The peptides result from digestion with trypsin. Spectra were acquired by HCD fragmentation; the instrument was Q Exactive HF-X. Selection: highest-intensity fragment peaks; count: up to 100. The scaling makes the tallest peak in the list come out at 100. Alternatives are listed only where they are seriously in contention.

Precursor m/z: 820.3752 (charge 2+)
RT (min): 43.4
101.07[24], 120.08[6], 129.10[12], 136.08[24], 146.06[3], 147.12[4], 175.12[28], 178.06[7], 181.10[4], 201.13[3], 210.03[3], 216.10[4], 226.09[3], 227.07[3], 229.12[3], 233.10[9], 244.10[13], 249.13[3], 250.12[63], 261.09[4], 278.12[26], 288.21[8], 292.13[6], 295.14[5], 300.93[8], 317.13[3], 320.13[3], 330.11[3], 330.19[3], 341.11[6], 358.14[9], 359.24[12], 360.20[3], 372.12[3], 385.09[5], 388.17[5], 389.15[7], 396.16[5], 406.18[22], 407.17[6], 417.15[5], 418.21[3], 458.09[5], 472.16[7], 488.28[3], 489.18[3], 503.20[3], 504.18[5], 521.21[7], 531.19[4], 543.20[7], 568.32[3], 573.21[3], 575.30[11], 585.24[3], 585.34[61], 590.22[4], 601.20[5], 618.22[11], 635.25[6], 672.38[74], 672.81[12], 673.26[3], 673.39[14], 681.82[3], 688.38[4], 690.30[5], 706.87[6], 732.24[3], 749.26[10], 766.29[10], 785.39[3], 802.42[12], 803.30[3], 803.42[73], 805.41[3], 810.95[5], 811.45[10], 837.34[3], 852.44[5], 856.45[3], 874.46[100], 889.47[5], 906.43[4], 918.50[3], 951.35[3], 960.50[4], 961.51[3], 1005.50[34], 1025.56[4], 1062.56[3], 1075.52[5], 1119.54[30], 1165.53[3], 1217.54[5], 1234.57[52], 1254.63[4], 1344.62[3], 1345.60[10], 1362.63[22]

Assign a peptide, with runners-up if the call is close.
* NYQDNMAMSPEAIR (almost certain, 99%)

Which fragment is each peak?
m/z 874.46: y8
m/z 672.38: y6
m/z 803.42: y7
m/z 250.12: a2
m/z 585.34: y5
m/z 1234.57: y11
m/z 1005.50: y9
m/z 1119.54: y10
m/z 175.12: y1
m/z 278.12: b2
m/z 136.08: imm. Y
m/z 101.07: imm. Q
m/z 1362.63: y12
m/z 406.18: b3
m/z 244.10: QD internal
m/z 672.81: y12-18(2+)
m/z 359.24: y3
m/z 618.22: b5-17
m/z 766.29: b6
m/z 749.26: b6-17
m/z 1345.60: y12-17
m/z 358.14: QDN internal
m/z 288.21: y2
m/z 389.15: b3-17
m/z 521.21: b4
m/z 292.13: YQ internal
m/z 635.25: b5
m/z 504.18: b4-17
m/z 1217.54: y11-17
m/z 388.17: b3-18
m/z 216.10: QD-28 internal
m/z 261.09: b2-17
m/z 1344.62: y12-18
m/z 489.18: QDNM internal
m/z 856.45: y8-18
m/z 681.82: y12(2+)
m/z 317.13: NMA internal
m/z 837.34: b7
m/z 568.32: y5-17
m/z 503.20: b4-18
m/z 951.35: b8-17

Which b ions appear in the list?
b2, b3, b4, b5, b6 and b7.

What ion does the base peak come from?
m/z 874.46 is y8: the last 8 residues (AMSPEAIR), charge 1+.

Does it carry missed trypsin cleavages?
There are none.